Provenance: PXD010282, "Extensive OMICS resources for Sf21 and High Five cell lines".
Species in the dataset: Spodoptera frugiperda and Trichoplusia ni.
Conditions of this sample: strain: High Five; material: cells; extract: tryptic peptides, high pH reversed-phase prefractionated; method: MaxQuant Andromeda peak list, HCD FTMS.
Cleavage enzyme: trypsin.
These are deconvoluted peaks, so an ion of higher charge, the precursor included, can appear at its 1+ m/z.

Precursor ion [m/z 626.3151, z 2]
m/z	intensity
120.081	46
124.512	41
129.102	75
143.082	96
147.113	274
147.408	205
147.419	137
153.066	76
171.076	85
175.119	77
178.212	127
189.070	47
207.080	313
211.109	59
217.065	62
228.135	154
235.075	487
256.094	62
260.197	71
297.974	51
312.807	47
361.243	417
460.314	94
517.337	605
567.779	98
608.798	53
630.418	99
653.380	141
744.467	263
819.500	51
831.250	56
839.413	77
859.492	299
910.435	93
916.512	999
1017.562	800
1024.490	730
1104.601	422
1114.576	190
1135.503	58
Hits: {"M(ox)STGDNIGVTLK": "99%"}
PTMs: oxidation on M1
Calculated monoisotopic mass: 1250.6177 Da
Matched intensity: 68%
Precursor neutral mass: 1250.616 Da
Order not fixed by the main ion series: none
Assignments: 129.102 is y1-H2O+; 147.113 is y1+; 171.076 is b2-CH4SO+; 207.080 is a2+; 217.065 is b2-H2O+; 228.135 is internal NI; 235.075 is b2+; 260.197 is y2+; 361.243 is y3+; 460.314 is y4+; 517.337 is y5+; 630.418 is y6+; 744.467 is y7+; 859.492 is y8+; 916.512 is y9+; 1017.562 is y10+; 1104.601 is y11+